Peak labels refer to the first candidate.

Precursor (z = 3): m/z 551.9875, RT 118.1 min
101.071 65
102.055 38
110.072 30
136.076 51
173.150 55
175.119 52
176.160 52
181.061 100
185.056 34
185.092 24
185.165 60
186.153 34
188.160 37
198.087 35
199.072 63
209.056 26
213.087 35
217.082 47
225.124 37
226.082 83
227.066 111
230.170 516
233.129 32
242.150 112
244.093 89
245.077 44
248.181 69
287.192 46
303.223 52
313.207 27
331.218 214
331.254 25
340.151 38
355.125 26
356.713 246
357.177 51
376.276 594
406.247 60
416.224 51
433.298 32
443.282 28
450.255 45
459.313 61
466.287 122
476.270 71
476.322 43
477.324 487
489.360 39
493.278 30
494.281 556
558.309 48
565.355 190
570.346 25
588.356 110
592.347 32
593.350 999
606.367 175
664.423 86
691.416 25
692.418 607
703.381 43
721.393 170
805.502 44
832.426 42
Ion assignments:
376.28 y1
477.32 y2
606.37 y3
721.39 y4
331.22 b1
494.28 b2
593.35 b3
692.42 b4
805.50 b5
459.31 y2-H2O
588.36 y3-H2O
703.38 y4-H2O
832.43 y5-NH3
416.22 y5-H2O^2+
476.27 b2-H2O
303.22 a1
466.29 a2
565.36 a3
664.42 a4
217.08 int(DE-CO)
227.07 int(DE-H2O)
242.15 int(LQ)
244.09 int(QD)
245.08 int(DE)
357.18 int(LQD)
101.07 imm Q
102.06 imm E
136.08 imm Y
230.17 whole tag
Peptide: (+229.16)-TYVVLQDETK(+229.16)
Estimated confidence: 0.99
Modifications: a TMT 6/10/11-plex tag on the N-terminus and a TMT 6/10/11-plex tag on K10
Elemental formula: C69[13C]8H126N14[15N]2O23
Mass error: +1.0 ppm
Intensity explained: 78%
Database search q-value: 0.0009
Precursor neutral mass: 1652.941 Da

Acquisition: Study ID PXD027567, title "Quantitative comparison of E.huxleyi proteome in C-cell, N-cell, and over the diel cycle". The sample material stems from Emiliania huxleyi. Protein cleavage by trypsin. The peptide ions were fragmented by HCD; the mass spectrometer was Q Exactive HF.